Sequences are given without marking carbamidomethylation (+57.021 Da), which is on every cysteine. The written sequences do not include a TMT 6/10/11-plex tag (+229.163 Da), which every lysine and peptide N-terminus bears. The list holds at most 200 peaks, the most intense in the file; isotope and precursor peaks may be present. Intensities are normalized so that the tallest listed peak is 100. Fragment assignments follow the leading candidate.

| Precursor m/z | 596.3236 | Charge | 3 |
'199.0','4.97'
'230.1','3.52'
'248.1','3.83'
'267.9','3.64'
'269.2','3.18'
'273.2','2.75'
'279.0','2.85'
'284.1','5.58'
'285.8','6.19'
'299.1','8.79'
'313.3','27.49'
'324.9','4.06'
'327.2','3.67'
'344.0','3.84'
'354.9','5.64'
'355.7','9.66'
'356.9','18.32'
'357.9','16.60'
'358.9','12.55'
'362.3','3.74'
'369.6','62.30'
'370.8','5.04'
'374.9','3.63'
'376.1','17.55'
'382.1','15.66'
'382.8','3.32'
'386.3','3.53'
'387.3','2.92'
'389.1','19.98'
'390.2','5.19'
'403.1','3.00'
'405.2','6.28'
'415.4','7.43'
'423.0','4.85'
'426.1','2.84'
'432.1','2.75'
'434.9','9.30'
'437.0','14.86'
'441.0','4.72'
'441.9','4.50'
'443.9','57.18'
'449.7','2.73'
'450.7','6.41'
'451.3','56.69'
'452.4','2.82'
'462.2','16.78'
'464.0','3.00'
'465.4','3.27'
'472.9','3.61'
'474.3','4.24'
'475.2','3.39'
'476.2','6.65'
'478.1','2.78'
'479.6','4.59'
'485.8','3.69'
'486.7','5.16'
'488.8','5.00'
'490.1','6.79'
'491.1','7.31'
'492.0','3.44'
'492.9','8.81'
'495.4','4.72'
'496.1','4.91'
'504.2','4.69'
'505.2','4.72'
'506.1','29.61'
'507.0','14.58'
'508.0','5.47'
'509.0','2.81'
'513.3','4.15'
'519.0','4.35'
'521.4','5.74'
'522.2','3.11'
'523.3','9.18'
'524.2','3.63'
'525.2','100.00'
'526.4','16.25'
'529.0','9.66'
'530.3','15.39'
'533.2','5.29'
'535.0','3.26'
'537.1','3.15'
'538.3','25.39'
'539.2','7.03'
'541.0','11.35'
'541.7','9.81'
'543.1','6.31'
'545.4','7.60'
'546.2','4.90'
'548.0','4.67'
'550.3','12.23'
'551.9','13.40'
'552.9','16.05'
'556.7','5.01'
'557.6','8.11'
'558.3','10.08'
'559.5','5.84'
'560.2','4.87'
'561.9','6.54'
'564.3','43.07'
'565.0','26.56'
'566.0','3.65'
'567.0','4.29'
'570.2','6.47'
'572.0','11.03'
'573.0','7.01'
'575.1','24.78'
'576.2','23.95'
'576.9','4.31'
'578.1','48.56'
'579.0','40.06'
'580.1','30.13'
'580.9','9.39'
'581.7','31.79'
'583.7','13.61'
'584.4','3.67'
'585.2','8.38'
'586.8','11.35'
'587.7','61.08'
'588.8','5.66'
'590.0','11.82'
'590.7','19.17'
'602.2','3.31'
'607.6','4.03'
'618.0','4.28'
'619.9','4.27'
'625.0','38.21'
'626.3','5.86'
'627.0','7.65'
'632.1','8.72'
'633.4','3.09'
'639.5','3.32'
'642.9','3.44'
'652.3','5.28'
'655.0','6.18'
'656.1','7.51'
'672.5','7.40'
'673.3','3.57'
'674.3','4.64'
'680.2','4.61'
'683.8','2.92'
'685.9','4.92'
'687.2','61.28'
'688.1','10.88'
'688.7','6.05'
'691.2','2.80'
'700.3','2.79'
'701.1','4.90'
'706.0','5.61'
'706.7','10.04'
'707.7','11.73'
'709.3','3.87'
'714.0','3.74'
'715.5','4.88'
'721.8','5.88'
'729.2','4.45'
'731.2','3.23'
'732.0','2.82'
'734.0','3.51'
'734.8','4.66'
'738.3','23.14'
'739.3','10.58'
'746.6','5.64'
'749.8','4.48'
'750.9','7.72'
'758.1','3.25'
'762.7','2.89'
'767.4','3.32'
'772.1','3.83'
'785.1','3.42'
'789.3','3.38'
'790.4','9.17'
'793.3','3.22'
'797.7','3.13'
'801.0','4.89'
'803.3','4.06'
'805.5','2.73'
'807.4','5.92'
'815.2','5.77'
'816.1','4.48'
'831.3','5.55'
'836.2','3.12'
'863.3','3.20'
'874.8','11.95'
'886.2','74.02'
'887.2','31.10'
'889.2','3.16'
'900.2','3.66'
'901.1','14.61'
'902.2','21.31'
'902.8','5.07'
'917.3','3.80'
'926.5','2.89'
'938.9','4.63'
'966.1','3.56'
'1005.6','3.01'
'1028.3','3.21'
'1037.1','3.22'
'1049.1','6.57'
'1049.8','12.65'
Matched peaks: y_4 (462.2); y_5 +I (575.1); y_7 +TI (789.3); y_8 +P (886.2); y_8²⁺ (443.9); y_9²⁺ +Y (525.2); y_10²⁺ +I (581.7); b_3 +EEH (625.0); b_3²⁺ (313.3); b_4 +I (738.3); b_4²⁺ (369.6); b_5 +Y (901.1); b_5²⁺ (451.3); b_7²⁺ +PT (550.3); b_4 13C (739.3); y_8 13C (887.2)
Call: EEHIYPTIIGTER
How sure: 0.99
Also possible: nothing close
PTMs: only the fixed ones | Theoretical neutral mass: 1785.9464 Da | Error: +1.4 ppm | Intensity explained: 29% | Cleavages seen: 7 of 12 | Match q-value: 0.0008 | Protein: Pseudouridylate synthase 1 homolog (PUS1, Q9Y606) | Taxon: Homo sapiens | Observed mass: 1785.949 Da | Stretches of unproven order: E1-H3, G10-R13

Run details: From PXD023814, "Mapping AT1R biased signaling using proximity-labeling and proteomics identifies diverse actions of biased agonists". Sample species: Homo sapiens. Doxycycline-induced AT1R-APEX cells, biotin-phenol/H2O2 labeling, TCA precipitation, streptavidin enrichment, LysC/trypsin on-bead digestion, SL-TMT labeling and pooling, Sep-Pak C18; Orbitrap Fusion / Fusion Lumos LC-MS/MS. Sample details: material: cells (streptavidin-enriched proximity-labeled proteins); genotype: doxycycline-inducible AT1R-APEX overexpression; extract: biotin-streptavidin enrichment; method: TMT multiplexed labeling, Orbitrap. Proteins were cut into peptides with trypsin. Fragmentation | CID. Fragment masses are of low resolution, good to about 0.5 m/z.